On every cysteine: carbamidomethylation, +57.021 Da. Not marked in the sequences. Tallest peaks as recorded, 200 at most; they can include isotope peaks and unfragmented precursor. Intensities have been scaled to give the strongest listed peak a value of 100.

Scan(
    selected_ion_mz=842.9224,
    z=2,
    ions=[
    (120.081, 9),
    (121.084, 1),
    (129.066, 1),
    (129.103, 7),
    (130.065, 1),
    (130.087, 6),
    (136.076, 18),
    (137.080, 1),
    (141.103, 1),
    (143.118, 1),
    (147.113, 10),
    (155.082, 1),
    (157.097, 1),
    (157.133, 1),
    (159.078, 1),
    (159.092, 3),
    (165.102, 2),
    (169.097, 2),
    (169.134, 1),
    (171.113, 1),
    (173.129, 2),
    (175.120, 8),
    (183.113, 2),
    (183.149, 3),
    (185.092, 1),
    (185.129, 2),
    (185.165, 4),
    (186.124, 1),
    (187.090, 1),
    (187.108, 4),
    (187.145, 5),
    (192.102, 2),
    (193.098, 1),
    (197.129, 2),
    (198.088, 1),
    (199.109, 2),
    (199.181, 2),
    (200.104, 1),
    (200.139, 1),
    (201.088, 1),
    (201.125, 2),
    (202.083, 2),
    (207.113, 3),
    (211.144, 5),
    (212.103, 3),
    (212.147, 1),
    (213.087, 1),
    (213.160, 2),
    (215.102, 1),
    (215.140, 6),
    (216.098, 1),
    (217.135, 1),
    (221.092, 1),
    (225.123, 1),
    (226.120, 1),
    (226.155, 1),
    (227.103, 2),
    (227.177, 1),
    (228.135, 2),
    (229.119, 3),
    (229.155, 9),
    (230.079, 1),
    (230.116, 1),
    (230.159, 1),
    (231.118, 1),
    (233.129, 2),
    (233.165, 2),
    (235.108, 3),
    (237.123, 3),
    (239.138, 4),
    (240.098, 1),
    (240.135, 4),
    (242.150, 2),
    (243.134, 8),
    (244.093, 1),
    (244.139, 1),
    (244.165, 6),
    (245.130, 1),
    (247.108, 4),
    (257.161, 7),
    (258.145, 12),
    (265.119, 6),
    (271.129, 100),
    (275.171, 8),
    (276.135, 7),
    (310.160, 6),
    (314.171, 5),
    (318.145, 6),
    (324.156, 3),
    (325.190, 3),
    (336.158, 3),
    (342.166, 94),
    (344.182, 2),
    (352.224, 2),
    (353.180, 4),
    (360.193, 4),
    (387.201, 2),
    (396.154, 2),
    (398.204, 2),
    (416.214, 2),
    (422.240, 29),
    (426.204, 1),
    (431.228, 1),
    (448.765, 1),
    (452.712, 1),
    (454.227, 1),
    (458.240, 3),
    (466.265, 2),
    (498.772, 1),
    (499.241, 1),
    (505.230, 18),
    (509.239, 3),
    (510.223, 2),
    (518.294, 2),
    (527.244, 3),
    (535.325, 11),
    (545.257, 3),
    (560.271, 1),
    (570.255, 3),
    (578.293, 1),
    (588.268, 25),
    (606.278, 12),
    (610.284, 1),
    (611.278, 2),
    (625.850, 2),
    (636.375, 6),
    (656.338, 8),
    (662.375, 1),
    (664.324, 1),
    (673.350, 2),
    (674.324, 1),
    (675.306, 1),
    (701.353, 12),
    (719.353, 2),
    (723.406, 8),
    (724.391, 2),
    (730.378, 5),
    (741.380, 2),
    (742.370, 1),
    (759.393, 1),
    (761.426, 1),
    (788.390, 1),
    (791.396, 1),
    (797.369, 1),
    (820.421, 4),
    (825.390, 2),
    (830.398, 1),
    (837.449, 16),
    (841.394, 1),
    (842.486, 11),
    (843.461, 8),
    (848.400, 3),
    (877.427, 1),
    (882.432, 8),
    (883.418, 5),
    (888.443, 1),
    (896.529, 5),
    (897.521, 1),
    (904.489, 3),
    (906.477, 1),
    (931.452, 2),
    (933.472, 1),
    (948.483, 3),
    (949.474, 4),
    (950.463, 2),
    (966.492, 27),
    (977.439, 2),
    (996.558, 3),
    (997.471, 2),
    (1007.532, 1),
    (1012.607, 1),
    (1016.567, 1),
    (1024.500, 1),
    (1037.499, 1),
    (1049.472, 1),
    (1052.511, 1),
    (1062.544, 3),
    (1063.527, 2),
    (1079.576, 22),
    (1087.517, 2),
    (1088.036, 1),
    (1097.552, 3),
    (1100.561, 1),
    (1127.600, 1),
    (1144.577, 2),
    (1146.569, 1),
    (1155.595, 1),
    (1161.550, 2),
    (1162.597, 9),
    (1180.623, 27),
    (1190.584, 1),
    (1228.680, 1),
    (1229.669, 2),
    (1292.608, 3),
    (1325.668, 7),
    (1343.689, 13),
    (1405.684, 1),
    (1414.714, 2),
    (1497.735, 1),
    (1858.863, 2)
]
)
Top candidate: (fo)-ELAYTLENSTLFQK, probability 90%
Mods: formylation on the N-terminus
Formula: C76H117N17O26
Calculated mass: 1683.8356 Da
Intensity explained: 67%
Bonds covered: 12 of 13
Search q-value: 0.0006
From protein: Glutamate dehydrogenase (SMACR_07546, A0A8S9A0U9)
Species: Sordaria macrospora
Observed mass: 1683.830 Da
Order taken from the database: E1-L2
Assigned peaks: 120.081 is Imm-F, 121.084 is Imm-F 13C, 129.103 is y1-H2O, 130.087 is y1-NH3, 136.076 is Imm-Y, 137.080 is Imm-Y 13C, 147.113 is y1, 157.133 is int(LA-CO), 185.129 is int(LA), 187.145 is int(TL-CO), 197.129 is int(TL-H2O), 202.083 is int(NS), 207.113 is int(AY-CO), 215.140 is int(TL), 216.098 is int(EN-CO), 235.108 is int(AY), 237.123 is int(YT-CO), 243.134 is a2, 244.093 is int(EN), 244.139 is a2 13C, 247.108 is int(YT-H2O), 257.161 is y2-H2O, 258.145 is y2-NH3, 265.119 is int(YT), 271.129 is b2, 275.171 is y2, 276.135 is int(FQ), 314.171 is a3, 318.145 is int(AYT-H2O), 324.156 is b3-H2O, 336.158 is int(AYT), 342.166 is b3, 344.182 is int(TLE), 416.214 is int(NSTL), 422.240 is y3, 505.230 is b4, 518.294 is y4-NH3, 535.325 is y4, 588.268 is b5-H2O, 606.278 is b5, 636.375 is y5, 701.353 is b6-H2O, 723.406 is y6, 820.421 is y7-NH3, 830.398 is b7-H2O, 837.449 is y7, 848.400 is b7, 948.483 is y8-H2O, 966.492 is y8, 1049.472 is b9, 1062.544 is y9-NH3, 1079.576 is y9, 1180.623 is y10, 1325.668 is y11-H2O, 1343.689 is y11, 1414.714 is y12

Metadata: Taxonomy: Sordaria macrospora. Sample details: material: mycelium; medium: Sordaria Westergaard's medium with 50 nM biotin and 40 mg/L arginine; time: 4 days growth; treatment: biotin boost 10 µM, 30 min; extract: biotin affinity purification (Strep-Tactin). The digesting enzyme was trypsin. Which instrument? Q Exactive HF. The peak lists were processed by MaxQuant, which moves fragments of known charge to their 1+ m/z.